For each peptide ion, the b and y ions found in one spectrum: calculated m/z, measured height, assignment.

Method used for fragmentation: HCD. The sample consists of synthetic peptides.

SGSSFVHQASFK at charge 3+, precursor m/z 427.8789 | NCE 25
145.061 | 38% = b2+
147.113 | 21% = y1+
232.093 | 5% = b3+
294.181 | 10% = y2+
359.188 | 13% = y6++
381.213 | 7% = y3+
408.722 | 20% = y7++
452.250 | 11% = y4+
482.256 | 32% = y8++
525.772 | 51% = y9++
569.288 | 100% = y10++
580.309 | 24% = y5+
597.799 | 85% = y11++
717.368 | 42% = y6+
816.436 | 17% = y7+
963.505 | 7% = y8+

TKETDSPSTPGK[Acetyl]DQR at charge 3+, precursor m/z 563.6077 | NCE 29
175.119 | 2% = y1+
230.150 | 7% = b2+
303.178 | 24% = y2+
331.653 | 1% = b6++
359.193 | 3% = b3+
371.696 | 100% = y6++
380.180 | 4% = b7++
418.204 | 5% = y3+
422.220 | 8% = y7++
423.696 | 1% = b8++
460.240 | 2% = b4+
474.219 | 1% = b9++
514.262 | 3% = y9++
575.267 | 5% = b5+
588.310 | 5% = y4+
645.331 | 22% = y5+
662.299 | 18% = b6+
742.384 | 91% = y6+
759.352 | 2% = b7+
843.432 | 5% = y7+
846.384 | 7% = b8+
930.464 | 4% = y8+
947.432 | 12% = b9+

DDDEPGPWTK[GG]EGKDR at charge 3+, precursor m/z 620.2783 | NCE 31
175.119 | 6% = y1+
231.061 | 15% = b2+
290.146 | 1% = y2+
346.088 | 19% = b3+
474.249 | 3% = y7++
475.131 | 3% = b4+
475.262 | 4% = y4+
567.289 | 3% = y8++
604.305 | 4% = y5+
615.815 | 20% = y9++
644.326 | 18% = y10++
692.852 | 100% = y11++
757.373 | 3% = y12++
814.887 | 6% = y13++
846.443 | 3% = y6+
947.490 | 6% = y7+
1133.570 | 1% = y8+
1287.644 | 1% = y10+